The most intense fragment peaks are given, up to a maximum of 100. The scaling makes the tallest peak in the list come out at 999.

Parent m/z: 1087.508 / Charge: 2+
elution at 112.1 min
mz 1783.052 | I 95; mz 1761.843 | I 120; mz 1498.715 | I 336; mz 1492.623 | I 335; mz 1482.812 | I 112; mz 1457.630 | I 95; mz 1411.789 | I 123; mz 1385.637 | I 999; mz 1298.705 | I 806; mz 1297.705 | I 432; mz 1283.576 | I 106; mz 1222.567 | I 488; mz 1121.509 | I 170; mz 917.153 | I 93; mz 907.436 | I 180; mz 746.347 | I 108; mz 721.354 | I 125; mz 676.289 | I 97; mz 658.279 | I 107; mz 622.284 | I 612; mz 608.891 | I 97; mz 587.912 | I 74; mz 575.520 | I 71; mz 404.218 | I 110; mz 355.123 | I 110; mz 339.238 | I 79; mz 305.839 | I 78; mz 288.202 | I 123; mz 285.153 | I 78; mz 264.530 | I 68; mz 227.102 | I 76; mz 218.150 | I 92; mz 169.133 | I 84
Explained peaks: 1385.637 y12, 622.284 y6, 1222.567 y11, 1498.715 y13, 907.436 y8, 1121.509 y10, 721.354 y7, 404.218 y4, 658.279 b7-H2O, 676.289 b7, 218.150 y2
Interpretation: GVEGADFIYTDVWVSMGEAK (confidence 90%)
Formula: C98H144N22O32S | Calculated mass: 2173.0038 Da | Intensity explained: 50% | Bonds covered: 9 of 19 | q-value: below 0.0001 | Source protein: Ornithine carbamoyltransferase (argI, Q8XCB8) | Precursor neutral mass: 2173.001 Da | Residues the ladder does not order: G1-F7, D11-V12, S15-M16, G17-E18, A19-K20

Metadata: The sample under study is from Escherichia coli. The sample: strain: K-12; material: cell pellet; medium: M9 minimal medium with glucose. enzyme=trypsin. Fragmentation was carried out by HCD, with Q Exactive Plus as the instrument.